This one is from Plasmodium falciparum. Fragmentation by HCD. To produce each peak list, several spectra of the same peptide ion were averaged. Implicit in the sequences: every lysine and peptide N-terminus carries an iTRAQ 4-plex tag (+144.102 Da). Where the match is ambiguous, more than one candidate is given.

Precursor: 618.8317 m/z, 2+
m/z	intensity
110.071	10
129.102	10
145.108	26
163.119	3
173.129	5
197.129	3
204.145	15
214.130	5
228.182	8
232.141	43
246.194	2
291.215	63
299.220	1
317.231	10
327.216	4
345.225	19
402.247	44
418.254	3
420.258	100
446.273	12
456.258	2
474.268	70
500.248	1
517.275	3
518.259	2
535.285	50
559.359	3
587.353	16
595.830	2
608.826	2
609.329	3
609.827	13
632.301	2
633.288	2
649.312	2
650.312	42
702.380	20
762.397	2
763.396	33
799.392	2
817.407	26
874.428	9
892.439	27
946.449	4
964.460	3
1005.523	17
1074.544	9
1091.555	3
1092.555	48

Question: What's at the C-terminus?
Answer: The residue is lysine (K).

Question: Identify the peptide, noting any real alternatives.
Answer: {"SIEIDDEK": "near certain, 99%"}

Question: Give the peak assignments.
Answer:
145.108  cleaved tag
204.145  a1
232.141  b1
291.215  y1
317.231  a2
327.216  b2-18
345.225  b2
402.247  y2-18
420.258  y2
446.273  a3
456.258  b3-18
474.268  b3
517.275  y3-18
518.259  y3-17
535.285  y3
559.359  a4
587.353  b4
609.827  parent-18(2+)
632.301  y4-18
633.288  y4-17
650.312  y4
702.380  b5
763.396  y5
799.392  b6-18
817.407  b6
874.428  y6-18
892.439  y6
946.449  b7
1005.523  y7

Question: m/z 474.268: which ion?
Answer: You are looking at b3 at m/z 474.268, which corresponds to the first 3 residues (SIE), charge 1+.

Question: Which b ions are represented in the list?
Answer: b1, b2, b3, b4, b5, b6 and b7.

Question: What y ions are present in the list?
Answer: y1, y2, y3, y4, y5, y6 and y7.